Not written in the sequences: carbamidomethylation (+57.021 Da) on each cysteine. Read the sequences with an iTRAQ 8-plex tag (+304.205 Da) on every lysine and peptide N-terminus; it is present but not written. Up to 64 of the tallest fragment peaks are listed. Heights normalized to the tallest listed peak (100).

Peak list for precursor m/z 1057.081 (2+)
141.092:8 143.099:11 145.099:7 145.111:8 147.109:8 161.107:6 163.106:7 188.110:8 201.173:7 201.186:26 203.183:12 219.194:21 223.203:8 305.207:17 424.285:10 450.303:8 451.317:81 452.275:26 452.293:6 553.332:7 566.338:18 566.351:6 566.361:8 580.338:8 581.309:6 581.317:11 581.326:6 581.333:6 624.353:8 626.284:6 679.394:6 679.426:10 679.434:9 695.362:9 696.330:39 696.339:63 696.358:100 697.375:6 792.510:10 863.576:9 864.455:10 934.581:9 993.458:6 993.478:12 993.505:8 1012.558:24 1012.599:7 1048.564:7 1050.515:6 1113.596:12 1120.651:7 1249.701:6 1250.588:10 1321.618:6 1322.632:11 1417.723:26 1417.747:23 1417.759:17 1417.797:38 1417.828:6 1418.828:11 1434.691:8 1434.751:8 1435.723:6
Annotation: 451.317 = y1 +K, 566.351 = y2 +D, 679.426 = y3 +I, 792.510 = y4 +L, 934.581 = y6 +AA, 1120.651 = y8 +GE, 1249.701 = y9 +E, 1417.797 = y11 +PA, 452.275 = b1 +F, 581.326 = b2 +E, 696.358 = b3 +D, 864.455 = b5 +PA, 993.478 = b6 +E, 1050.515 = b7 +G, 1250.588 = b9 +EA, 1321.618 = b10 +A, 1434.691 = b11 +L, 424.285 = a1, 553.332 = a2, 1048.564 = prec-NH3++
Assignment: FEDPAEGEAALIDK - 99%
Mods: only the fixed ones; Elemental formula: C80[13C]14H149N21[15N]2O31; Backbone bonds with an ion: 12 of 13; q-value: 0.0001; Residues the ladder does not order: P4-A5

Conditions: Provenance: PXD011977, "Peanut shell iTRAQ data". Derived from Arachis hypogaea. Sample details: run type: fraction series; material: shell; extract: high-pH reversed-phase peptide fraction; itraq channels: mixed treatment conditions. The protein sample was treated with trypsin for digestion. Measured on TripleTOF 5600.